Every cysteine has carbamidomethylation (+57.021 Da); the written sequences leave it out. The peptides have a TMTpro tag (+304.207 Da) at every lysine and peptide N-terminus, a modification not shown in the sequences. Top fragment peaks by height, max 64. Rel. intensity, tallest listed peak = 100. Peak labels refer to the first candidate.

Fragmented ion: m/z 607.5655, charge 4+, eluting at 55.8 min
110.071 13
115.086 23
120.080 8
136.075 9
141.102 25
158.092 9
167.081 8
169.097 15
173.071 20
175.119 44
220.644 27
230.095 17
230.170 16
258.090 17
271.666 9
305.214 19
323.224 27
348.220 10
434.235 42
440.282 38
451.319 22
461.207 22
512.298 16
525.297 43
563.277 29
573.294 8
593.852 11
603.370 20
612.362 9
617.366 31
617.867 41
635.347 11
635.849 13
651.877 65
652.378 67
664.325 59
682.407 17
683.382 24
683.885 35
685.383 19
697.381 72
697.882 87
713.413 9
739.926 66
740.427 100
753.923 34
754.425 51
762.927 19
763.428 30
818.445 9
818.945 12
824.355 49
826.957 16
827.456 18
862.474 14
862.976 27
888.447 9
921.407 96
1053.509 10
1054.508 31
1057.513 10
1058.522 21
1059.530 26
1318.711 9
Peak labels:
- 175.119: y1+
- 434.235: y4+
- 563.277: y5+
- 664.325: y6+
- 824.355: y7+
- 921.407: y8+
- 461.207: y8++
- 525.297: b2+
- 512.298: b6++
- 617.366: b8++
- 697.381: b9++
- 753.923: b10++
- 158.092: y1-NH3+
- 635.347: b3-H2O+
- 440.282: a1+
- 136.075: imm. Y
- 305.214: whole tag
- 617.867: b8++ iso1
- 697.882: b9++ iso1
- 754.425: b10++ iso1
Top hit: YGQTIRPICLPCTEGTTR
Posterior probability: 99%
Mods: only the fixed ones
Chemical formula: C97[13C]7H172N28[15N]2O32S2
Calculated monoisotopic mass: 2426.2371 Da
Bonds covered: 10 of 17
From protein: Complement factor B (CFB, P00751)
Protein's organism: Homo sapiens
Neutral mass: 2426.233 Da

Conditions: Organism(s): Homo sapiens. Digest: trypsin. These are HCD spectra acquired on Orbitrap Exploris 480.